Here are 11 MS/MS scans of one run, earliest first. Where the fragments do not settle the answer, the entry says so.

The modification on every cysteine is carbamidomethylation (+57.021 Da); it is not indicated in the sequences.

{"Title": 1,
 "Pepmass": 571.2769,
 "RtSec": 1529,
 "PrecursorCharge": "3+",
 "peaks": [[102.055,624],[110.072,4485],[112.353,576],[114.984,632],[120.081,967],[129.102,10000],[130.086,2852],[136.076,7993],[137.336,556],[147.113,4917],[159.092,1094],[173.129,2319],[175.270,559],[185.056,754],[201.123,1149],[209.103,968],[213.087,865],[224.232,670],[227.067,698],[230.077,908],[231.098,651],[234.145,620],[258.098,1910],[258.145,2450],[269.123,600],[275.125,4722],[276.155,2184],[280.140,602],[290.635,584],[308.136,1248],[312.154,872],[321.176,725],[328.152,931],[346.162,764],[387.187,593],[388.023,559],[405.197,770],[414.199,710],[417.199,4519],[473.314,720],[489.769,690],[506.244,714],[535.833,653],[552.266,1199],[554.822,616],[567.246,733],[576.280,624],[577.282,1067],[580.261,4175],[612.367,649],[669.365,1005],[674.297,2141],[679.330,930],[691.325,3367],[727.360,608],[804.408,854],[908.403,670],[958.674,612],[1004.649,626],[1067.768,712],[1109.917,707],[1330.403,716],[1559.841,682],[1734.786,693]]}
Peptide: no reliable match
Measured neutral mass: 1710.809 Da

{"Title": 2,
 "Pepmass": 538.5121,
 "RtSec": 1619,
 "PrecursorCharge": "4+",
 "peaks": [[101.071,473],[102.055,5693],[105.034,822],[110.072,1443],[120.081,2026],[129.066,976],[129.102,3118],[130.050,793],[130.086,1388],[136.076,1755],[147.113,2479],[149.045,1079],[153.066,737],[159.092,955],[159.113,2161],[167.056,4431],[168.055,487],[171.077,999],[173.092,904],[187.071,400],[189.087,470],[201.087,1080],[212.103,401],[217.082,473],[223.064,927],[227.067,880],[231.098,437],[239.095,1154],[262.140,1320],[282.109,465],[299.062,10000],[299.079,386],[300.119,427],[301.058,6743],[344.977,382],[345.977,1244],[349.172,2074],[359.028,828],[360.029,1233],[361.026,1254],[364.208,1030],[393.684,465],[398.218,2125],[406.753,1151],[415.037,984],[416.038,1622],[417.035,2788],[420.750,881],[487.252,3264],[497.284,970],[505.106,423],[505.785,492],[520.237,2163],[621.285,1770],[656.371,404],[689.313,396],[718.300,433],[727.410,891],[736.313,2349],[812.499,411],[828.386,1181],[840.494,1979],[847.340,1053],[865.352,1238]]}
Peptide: no peptide assigned
Measured neutral mass: 2150.019 Da

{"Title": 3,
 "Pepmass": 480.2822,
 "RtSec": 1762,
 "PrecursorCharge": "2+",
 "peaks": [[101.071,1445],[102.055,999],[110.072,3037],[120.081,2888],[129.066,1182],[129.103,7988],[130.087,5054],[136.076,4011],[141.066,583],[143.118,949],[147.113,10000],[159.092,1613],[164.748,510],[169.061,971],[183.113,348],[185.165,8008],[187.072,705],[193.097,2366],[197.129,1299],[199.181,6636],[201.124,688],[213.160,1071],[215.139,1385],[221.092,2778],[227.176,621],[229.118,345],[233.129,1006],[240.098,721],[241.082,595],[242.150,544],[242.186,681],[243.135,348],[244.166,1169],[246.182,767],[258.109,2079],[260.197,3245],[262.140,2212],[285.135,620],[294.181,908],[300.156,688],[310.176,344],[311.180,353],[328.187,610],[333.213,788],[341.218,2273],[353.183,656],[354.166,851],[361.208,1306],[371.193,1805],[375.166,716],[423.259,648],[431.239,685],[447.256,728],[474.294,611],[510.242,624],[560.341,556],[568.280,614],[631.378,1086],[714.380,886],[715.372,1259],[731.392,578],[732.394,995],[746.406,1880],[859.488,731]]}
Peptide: no peptide assigned
Measured neutral mass: 958.550 Da

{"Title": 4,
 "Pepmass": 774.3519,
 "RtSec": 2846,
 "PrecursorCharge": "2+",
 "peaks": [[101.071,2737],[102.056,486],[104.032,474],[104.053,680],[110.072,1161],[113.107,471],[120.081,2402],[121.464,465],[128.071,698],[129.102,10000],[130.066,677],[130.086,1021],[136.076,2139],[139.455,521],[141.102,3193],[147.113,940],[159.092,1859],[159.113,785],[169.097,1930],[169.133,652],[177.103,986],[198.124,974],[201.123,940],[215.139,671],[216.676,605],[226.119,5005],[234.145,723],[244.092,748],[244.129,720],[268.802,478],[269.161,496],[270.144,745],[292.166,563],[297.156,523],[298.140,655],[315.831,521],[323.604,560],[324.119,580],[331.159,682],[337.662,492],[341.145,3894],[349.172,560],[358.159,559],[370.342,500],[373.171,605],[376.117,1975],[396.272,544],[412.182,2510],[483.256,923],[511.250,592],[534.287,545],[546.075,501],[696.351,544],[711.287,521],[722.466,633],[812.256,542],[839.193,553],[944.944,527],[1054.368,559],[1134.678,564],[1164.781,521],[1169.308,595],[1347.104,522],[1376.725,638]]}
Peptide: APQDVAMEDLEDKS (70%) / something else (30%)
Measured neutral mass: 1546.689 Da
Peak labels: 101.071 -> Q immonium; 102.056 -> E immonium; 104.053 -> M immonium; 141.102 -> a(2); 169.097 -> b(2); 234.145 -> y(2); 269.161 -> a(3); 297.156 -> b(3); 331.159 -> y(3)-H2O; 349.172 -> y(3); 412.182 -> b(4); 483.256 -> a(5); 511.250 -> b(5)

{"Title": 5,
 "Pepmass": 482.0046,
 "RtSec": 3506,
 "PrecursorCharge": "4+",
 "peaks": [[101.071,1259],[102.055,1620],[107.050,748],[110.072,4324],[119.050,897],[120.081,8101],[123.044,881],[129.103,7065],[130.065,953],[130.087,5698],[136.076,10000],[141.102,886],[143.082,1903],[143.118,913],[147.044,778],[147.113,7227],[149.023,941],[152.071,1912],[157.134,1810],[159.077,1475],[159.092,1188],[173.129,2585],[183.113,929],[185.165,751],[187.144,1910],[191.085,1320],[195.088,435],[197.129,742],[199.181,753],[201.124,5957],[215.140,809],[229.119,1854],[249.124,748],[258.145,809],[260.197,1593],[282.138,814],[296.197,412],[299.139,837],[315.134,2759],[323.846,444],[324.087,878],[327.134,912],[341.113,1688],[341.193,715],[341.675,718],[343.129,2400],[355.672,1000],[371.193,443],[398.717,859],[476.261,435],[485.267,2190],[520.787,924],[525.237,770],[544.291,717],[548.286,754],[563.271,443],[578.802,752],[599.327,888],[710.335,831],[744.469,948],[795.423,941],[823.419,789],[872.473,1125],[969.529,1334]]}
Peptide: unidentified
Measured neutral mass: 1923.989 Da

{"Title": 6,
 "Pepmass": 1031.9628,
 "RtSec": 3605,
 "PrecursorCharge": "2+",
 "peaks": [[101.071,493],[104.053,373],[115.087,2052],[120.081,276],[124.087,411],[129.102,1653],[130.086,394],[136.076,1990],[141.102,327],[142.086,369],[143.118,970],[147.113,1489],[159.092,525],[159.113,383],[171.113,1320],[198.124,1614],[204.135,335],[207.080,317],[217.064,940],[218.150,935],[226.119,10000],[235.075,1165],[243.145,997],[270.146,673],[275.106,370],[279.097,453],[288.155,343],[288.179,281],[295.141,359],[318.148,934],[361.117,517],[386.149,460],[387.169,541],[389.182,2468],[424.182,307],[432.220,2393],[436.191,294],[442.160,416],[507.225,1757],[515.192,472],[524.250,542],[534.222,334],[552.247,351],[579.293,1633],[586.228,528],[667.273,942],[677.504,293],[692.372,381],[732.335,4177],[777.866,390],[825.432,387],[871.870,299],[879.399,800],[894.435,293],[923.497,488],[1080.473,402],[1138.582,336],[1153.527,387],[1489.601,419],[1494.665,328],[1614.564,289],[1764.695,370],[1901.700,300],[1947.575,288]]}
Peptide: unknown
Measured neutral mass: 2061.911 Da
Some peaks fit a peptide that may have been co-isolated: AVM[+15.9949]SYGGDLSNGSDLFGGNGK (2+, m/z 1031.46): 147.113 -> y(1); 171.113 -> b(2); 204.135 -> y(2); 318.148 -> b(3); 432.220 -> y(5); 579.293 -> y(6); 692.372 -> y(7); 894.435 -> y(9)

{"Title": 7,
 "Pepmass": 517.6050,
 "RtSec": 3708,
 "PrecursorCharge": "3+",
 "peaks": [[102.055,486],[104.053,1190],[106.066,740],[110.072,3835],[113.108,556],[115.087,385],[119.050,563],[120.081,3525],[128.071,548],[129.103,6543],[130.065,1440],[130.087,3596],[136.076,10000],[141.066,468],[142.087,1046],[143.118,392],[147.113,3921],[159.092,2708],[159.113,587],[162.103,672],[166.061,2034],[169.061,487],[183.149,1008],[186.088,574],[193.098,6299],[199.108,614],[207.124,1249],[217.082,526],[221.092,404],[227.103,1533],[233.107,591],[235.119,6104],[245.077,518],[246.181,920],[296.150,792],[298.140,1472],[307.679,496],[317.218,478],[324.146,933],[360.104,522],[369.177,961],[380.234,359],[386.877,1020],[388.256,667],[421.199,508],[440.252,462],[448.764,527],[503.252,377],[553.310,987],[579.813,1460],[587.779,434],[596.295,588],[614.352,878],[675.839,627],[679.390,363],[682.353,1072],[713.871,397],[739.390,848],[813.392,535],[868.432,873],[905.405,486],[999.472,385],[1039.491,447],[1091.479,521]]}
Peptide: unknown
Measured neutral mass: 1549.793 Da

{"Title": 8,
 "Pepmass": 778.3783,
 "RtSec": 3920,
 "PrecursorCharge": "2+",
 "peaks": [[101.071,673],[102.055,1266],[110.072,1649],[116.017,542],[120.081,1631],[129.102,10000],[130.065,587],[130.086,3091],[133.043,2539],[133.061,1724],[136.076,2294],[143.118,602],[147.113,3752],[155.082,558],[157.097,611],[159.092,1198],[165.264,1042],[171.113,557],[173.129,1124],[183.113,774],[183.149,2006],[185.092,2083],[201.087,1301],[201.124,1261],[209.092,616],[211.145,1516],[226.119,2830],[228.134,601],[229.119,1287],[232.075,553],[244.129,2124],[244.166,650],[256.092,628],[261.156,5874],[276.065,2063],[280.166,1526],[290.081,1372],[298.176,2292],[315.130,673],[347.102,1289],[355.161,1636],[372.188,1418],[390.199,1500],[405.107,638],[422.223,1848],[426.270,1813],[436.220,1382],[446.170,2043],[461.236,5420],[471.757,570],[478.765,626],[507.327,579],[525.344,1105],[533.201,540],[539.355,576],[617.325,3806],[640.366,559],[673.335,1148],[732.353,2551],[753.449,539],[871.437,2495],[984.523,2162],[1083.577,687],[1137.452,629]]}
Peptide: no peptide assigned
Measured neutral mass: 1554.742 Da

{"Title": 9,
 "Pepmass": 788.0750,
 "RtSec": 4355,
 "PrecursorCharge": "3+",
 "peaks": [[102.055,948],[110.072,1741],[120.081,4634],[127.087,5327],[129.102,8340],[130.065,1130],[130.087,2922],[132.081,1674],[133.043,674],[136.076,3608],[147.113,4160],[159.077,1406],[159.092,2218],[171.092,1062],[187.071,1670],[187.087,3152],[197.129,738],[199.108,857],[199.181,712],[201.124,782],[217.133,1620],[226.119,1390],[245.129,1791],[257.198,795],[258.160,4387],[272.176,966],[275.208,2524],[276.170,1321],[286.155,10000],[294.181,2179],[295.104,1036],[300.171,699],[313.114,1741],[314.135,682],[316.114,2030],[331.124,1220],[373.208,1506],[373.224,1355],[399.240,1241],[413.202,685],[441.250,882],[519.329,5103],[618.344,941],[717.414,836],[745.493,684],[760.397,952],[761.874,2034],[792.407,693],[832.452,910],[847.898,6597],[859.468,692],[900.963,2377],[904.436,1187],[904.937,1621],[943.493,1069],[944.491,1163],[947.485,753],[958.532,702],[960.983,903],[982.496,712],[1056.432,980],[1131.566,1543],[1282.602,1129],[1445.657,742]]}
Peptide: VWIYPEGTRNDNGDLLPFKK (90%)
Molecular formula: C109H164N28O31
Measured neutral mass: 2361.203 Da
Peak labels: 102.055 -> E immonium; 120.081 -> F immonium; 129.102 -> y(1)-H2O; 130.087 -> y(1)-NH3; 136.076 -> Y immonium; 147.113 -> y(1); 159.092 -> W immonium; 257.198 -> y(2)-H2O; 258.160 -> a(2); 275.208 -> y(2); 286.155 -> b(2); 373.224 -> int PFK; 399.240 -> b(3); 519.329 -> y(4); 745.493 -> y(6); 900.963 -> y(16)^2; 982.496 -> y(17)^2

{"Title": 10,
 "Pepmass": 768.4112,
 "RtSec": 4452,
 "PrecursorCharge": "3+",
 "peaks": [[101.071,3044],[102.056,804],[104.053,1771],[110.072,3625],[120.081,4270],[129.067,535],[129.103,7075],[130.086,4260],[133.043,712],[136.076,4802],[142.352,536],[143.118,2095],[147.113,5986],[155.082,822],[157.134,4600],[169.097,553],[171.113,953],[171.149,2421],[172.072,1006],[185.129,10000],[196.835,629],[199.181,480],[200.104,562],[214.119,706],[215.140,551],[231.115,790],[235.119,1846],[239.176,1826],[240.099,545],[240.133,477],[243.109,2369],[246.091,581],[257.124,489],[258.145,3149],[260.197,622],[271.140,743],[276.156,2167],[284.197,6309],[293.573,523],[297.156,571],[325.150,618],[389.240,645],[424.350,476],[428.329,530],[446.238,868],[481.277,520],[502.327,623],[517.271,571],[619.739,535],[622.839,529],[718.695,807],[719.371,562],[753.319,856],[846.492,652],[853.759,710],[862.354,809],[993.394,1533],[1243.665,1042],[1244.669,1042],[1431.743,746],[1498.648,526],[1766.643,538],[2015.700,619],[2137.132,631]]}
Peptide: unknown
Measured neutral mass: 2302.212 Da

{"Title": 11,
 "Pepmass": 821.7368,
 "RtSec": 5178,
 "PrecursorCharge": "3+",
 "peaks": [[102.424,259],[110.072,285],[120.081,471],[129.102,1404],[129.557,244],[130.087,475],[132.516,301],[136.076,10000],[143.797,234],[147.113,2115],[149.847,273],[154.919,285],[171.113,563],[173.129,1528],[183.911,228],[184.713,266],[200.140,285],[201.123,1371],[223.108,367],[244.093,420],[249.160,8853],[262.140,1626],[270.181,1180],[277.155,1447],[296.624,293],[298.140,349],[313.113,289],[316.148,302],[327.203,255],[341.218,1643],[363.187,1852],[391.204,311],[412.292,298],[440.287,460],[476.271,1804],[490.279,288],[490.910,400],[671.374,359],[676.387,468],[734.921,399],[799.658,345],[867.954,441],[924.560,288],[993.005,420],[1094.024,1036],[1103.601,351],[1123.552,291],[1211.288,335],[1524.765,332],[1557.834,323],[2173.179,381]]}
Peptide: YLSDSYSPRSLAGFQDSILTDK (90%)
Molecular formula: C109H167N27O38
Measured neutral mass: 2462.189 Da
Peak labels: 120.081 -> F immonium; 129.102 -> y(1)-H2O; 130.087 -> y(1)-NH3; 136.076 -> Y immonium; 147.113 -> y(1); 173.129 -> int LS-CO; 201.123 -> int LS; 244.093 -> int QD; 249.160 -> a(2); 262.140 -> y(2); 277.155 -> b(2); 298.140 -> int LSD-H2O; 316.148 -> int LSD; 363.187 -> y(3); 476.271 -> y(4); 676.387 -> y(6); 867.954 -> y(16)^2; 993.005 -> y(18)^2; 1094.024 -> y(20)^2; 1123.552 -> y(10)

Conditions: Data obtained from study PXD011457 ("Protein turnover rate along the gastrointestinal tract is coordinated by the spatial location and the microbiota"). The sample was prepared from Mus musculus. The study measures protein turnover and expression of intestinal epithelial cell proteins in mice by in vivo stable isotope labelling over time. Five intestinal segments are compared, and germ-free mice are compared with conventionally raised mice. Sample conditions: fraction: SAX fraction pH 3. Cleaved with trypsin. Fragmented using HCD.